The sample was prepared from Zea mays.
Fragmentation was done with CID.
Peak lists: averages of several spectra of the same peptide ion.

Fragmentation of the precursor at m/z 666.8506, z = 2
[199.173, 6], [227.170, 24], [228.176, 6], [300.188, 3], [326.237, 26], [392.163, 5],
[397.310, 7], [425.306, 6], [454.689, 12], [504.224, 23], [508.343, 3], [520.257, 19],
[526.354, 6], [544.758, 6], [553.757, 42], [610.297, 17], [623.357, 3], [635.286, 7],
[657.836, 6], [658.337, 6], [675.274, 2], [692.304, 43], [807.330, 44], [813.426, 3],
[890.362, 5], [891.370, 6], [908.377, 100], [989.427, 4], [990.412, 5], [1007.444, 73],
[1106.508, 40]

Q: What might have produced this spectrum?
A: {"LLVVTDGDKGC[Carbamidomethyl]R": 0.99}

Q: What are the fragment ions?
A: 199.173 a2 | 227.170 b2 | 228.176 b2 M+1 | 300.188 internal VVT | 326.237 b3 | 392.163 y3 | 397.310 a4 | 425.306 b4 | 454.689 y8 2+ | 504.224 y9 2+ | 508.343 b5-H2O | 520.257 y4 | 526.354 b5 | 544.758 y10-H2O 2+ | 553.757 y10 2+ | 610.297 y11 2+ | 623.357 b6-H2O | 635.286 y5 | 657.836 parent-H2O 2+ | 658.337 parent-NH3 2+ | 675.274 y6-NH3 | 692.304 y6 | 807.330 y7 | 813.426 b8 | 890.362 y8-H2O | 908.377 y8 | 989.427 y9-H2O | 990.412 y9-NH3 | 1007.444 y9 | 1106.508 y10

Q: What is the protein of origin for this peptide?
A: Fructokinase-2 (FRK2, Q6XZ78), residues 238 to 249.